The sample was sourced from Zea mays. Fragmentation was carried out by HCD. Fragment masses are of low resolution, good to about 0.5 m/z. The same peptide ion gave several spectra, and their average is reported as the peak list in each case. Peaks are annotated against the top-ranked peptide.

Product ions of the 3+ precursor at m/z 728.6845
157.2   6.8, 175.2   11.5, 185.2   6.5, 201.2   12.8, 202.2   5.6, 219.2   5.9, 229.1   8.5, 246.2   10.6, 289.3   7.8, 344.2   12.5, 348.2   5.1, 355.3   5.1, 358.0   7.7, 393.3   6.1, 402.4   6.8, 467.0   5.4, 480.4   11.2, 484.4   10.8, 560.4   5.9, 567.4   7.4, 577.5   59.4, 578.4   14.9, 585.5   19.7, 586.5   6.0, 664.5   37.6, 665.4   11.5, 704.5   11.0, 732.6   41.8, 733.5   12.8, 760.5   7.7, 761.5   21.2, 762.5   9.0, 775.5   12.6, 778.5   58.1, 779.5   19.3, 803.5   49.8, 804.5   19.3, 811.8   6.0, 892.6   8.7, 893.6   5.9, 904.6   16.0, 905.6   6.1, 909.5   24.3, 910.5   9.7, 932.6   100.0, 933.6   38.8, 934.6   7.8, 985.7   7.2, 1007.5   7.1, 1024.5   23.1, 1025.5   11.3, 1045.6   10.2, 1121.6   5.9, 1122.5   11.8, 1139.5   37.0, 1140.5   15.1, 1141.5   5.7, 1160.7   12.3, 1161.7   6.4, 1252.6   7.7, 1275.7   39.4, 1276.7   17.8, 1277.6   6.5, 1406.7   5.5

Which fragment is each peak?
157.2 [y1-18] | 175.2 [y1] | 229.1 [y2-17] | 246.2 [y2] | 289.3 [y5^2] | 355.3 [b3] | 393.3 [y3] | 402.4 [b7^2] | 467.0 [b8^2] | 480.4 [y4] | 484.4 [b4] | 560.4 [y5-17] | 567.4 [b5-18] | 577.5 [y5] | 578.4 [y5 isotope] | 585.5 [b5] | 586.5 [b5 isotope] | 664.5 [y6] | 665.4 [y6 isotope] | 732.6 [b6] | 733.5 [b6 isotope] | 760.5 [y7-18] | 775.5 [a7] | 778.5 [y7] | 779.5 [y7 isotope] | 803.5 [b7] | 892.6 [y8-17] | 893.6 [y8-17 isotope] | 904.6 [a8] | 909.5 [y8] | 910.5 [y8 isotope] | 932.6 [b8] | 933.6 [b8 isotope] | 1007.5 [y9-17] | 1024.5 [y9] | 1025.5 [y9 isotope] | 1045.6 [b9] | 1121.6 [y10-18] | 1122.5 [y10-17] | 1139.5 [y10] | 1140.5 [y10 isotope] | 1160.7 [b10] | 1161.7 [b10 isotope] | 1252.6 [y11] | 1275.7 [b11] | 1276.7 [b11 isotope] | 1406.7 [b12]

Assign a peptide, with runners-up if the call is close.
RVVETFAELDDMNSPSFAR 99%